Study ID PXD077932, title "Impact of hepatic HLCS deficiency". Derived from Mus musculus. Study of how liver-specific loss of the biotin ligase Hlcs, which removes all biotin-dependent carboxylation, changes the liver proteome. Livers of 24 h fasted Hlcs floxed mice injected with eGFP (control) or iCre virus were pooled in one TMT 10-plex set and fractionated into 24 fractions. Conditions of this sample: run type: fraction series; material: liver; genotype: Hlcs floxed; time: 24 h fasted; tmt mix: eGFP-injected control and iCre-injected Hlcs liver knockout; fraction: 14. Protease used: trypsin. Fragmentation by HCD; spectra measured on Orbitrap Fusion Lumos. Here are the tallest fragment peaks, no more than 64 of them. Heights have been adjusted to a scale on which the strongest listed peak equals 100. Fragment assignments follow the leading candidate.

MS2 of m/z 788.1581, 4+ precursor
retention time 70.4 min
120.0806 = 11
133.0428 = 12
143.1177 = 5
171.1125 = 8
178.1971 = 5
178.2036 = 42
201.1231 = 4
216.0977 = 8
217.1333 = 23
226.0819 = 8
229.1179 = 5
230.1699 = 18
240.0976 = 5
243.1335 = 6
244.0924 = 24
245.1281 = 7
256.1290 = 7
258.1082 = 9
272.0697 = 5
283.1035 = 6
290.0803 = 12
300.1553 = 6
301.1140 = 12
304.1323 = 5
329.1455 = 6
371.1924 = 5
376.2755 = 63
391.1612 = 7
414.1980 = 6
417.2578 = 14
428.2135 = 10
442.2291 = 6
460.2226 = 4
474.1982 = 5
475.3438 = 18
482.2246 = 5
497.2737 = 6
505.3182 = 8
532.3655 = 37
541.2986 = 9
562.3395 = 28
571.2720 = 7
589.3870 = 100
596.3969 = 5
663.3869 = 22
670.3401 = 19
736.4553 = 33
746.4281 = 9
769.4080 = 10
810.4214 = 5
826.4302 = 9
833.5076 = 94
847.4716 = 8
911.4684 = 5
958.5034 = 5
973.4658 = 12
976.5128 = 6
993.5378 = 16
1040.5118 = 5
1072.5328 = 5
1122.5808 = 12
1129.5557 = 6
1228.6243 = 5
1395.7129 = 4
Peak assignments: immonium F 120.0806 | immonium C(cam) 133.0428 | a2 143.1177 | b2 171.1125 | internal IS 201.1231 | internal NE-CO 216.0977 | internal PF-CO 217.1333 | internal NE-H2O 226.0819 | internal EV 229.1179 | intact tag 230.1699 | internal EQ-H2O 240.0976 | internal LE 243.1335 | internal NE 244.0924 | internal PF 245.1281 | internal EQ 258.1082 | internal EC(+57.02)-H2O 272.0697 | internal NEG-H2O 283.1035 | internal EC(+57.02) 290.0803 | b3 300.1553 | internal NEG 301.1140 | internal VGM(+15.99) 304.1323 | internal AEQ 329.1455 | internal EQL 371.1924 | y1 376.2755 | internal NEGL 414.1980 | y6++ 417.2578 | b4 428.2135 | internal AEQL 442.2291 | y2 475.3438 | y7++ 497.2737 | y3 532.3655 | b5 541.2986 | y4 589.3870 | b6 670.3401 | y5 736.4553 | b7 769.4080 | b8 826.4302 | y6 833.5076 | b9 973.4658 | y7-NH3 976.5128 | y7 993.5378 | b10 1072.5328 | y8 1122.5808 | b11 1129.5557 | b12 1228.6243 | y11 1395.7129
Match: VAEQLEVGM(+15.99)VGVNEGLISSVEC(+57.02)PFGGVK(+229.16), confident
Elemental formula: C134[13C]4H226N33[15N]O45S2 | Calculated mass: 3148.5987 Da | Intensity explained: 80% | Bond coverage: 20 of 27 | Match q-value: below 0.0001 | Source protein: Succinate-semialdehyde dehydrogenase, mitochondrial (Aldh5a1, Q8BWF0) | Residues: 469-496 | Residues the ladder does not order: V1-A2, N13-I17, S18-V20